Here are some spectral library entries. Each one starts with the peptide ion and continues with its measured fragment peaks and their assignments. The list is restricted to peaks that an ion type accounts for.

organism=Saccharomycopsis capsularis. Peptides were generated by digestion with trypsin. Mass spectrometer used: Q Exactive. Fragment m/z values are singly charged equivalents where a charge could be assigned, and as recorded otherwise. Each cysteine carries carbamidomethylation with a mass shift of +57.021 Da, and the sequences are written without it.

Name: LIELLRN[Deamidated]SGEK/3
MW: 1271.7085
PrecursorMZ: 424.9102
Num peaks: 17
102.055 16 imm. E
129.102 85 y1-H2O
130.086 59 y1-NH3
147.112 63 y1
199.180 100 a2
227.175 16 b2
258.143 15 y2-H2O
333.176 10 y3
402.711 5 y7 2+
420.207 37 y4
498.301 5 int. LLRN[Deamidated]
512.317 15 int. ELLR
535.230 6 y5
917.501 20 y8
1028.533 32 y9-H2O
1046.541 64 y9
1159.624 28 y10
Assignment confidence: 99%